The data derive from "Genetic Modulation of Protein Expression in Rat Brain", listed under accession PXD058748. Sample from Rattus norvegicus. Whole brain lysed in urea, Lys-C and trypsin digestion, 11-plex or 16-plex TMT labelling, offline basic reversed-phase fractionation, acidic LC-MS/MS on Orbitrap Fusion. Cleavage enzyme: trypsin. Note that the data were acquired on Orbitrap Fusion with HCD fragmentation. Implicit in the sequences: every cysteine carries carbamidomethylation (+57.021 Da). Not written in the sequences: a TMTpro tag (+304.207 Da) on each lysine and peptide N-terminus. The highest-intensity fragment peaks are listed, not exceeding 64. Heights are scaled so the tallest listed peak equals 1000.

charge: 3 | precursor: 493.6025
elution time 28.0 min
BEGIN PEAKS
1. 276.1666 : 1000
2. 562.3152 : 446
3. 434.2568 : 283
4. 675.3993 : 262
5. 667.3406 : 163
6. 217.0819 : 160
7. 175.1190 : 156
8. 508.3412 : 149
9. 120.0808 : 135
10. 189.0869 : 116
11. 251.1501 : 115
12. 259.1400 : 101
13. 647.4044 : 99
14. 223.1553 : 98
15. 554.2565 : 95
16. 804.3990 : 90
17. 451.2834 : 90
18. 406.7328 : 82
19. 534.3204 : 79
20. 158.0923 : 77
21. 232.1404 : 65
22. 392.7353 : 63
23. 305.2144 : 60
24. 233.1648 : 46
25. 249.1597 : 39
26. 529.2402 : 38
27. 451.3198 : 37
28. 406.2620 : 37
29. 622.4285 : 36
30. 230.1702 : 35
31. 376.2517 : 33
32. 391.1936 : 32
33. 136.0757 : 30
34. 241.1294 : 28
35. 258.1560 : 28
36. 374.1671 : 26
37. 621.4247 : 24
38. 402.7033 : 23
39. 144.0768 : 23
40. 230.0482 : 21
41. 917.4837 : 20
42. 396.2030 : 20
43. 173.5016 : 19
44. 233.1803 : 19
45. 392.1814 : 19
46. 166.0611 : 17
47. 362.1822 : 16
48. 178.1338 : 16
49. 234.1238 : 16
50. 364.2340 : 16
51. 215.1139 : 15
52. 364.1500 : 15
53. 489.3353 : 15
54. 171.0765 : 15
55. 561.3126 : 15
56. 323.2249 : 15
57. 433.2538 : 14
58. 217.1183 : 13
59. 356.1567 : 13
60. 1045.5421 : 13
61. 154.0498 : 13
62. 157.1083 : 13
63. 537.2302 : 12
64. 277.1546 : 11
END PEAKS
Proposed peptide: EQLHLYDTR
Match confidence: very strong
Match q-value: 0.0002
Protein's organism: Rattus norvegicus
Observed mass: 1477.786 Da
Residues whose order the peaks leave open: none
Fragment ions: imm(Y) at 136.08; y1-H2O at 157.11; y1-NH3 at 158.09; y1 at 175.12; int DT-CO at 189.09; int DT at 217.08; int LH-CO at 223.16; int LY-CO at 249.16; int LH at 251.15; y2-H2O at 258.16; y2-NH3 at 259.14; y2 at 276.17; int LY at 277.15; cleaved tag at 305.21; int LHL at 364.23; y3-NH3 at 374.17; y3 at 391.19; int LYD at 392.18; y6(2+) at 402.70; a1 at 406.26; b4(2+) at 406.73; b1 at 434.26; int HLYD at 529.24; a2 at 534.32; y4-NH3 at 537.23; y4 at 554.26; b2 at 562.32; a3 at 647.40; y5 at 667.34; b3 at 675.40; y6 at 804.40; y7 at 917.48; y8 at 1045.54